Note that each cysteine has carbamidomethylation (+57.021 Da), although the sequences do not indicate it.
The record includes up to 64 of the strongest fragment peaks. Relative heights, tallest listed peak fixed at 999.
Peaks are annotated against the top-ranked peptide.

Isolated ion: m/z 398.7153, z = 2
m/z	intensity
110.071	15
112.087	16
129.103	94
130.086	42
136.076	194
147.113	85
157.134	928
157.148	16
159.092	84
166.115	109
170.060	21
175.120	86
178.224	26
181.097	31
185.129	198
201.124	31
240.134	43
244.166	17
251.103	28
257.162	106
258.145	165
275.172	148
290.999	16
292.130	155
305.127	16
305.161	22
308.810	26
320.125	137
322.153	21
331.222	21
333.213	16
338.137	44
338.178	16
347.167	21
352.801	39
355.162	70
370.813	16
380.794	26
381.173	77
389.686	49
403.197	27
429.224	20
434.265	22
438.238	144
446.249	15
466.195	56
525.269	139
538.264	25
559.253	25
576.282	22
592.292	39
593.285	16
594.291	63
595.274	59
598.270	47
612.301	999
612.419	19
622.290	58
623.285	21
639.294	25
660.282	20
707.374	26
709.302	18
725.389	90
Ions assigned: 129.103 [y(1)-H2O], 130.086 [y(1)-NH3], 136.076 [imm. Y], 147.113 [y(1)], 157.134 [a(2)], 185.129 [b(2)], 201.124 [LS internal], 244.166 [a(3)], 251.103 [SY internal], 257.162 [y(2)-H2O], 258.145 [y(2)-NH3], 275.172 [y(2)], 292.130 [YQ internal], 320.125 [SSY-H2O internal], 338.137 [SSY internal], 438.238 [y(3)], 466.195 [SSYQ internal], 525.269 [y(4)], 594.291 [y(5)-H2O], 595.274 [y(5)-NH3], 612.301 [y(5)], 707.374 [y(6)-H2O], 725.389 [y(6)]
Peptide candidates: {"ALSSYQK": "99%"}
Mods: none
Formula: C35H57N9O12
Monoisotopic mass: 795.4127 Da
Bond coverage: 6 of 6
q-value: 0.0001
Measured neutral mass: 795.416 Da
Stretches of unproven order: none

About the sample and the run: Protease for the digest: trypsin. Which instrument and fragmentation? Orbitrap Fusion Lumos and HCD.